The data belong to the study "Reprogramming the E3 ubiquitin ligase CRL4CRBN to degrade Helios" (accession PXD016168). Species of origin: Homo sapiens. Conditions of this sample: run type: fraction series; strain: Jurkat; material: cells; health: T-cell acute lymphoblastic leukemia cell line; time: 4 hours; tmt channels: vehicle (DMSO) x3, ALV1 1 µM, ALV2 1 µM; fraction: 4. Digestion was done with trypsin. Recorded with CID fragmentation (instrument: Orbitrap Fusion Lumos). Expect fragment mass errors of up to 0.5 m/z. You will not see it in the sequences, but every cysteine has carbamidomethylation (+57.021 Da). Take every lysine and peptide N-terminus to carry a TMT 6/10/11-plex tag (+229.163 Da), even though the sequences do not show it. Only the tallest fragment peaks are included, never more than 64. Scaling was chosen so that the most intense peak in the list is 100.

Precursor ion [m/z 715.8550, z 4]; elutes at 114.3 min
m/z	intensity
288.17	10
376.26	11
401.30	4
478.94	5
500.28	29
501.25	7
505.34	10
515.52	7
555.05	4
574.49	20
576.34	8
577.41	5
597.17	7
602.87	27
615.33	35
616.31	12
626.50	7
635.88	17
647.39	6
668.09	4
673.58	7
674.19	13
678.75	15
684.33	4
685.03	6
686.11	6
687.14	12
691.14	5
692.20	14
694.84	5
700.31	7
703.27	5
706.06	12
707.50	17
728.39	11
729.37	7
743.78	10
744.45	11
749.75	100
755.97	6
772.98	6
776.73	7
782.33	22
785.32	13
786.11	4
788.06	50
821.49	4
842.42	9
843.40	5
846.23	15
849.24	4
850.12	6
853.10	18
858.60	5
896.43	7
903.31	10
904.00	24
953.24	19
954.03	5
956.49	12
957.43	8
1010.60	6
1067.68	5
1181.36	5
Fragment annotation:
y2: 288.17
y4: 500.28
y5: 615.33
y6: 728.39
y7: 842.42
y8: 956.49
b8(2+): 574.49
b10(2+): 687.14
b11(2+): 743.78
b13(2+): 846.23
b14(2+): 903.31
b14(3+): 602.87
b15(2+): 953.24
b15(3+): 635.88
b18(3+): 749.75
b19(3+): 788.06
y4 iso1: 501.25
y5 iso1: 616.31
y6 iso1: 729.37
y7 iso1: 843.40
y8 iso1: 957.43
Leading candidate: HVSHVGWDPQNGFDVNNLDPDLR (confidence 99%)
Modifications: only the fixed ones
Error: +0.6 ppm
Matched intensity: 55%
Cleavages seen: 11 of 22
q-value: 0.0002
Precursor neutral mass: 2859.391 Da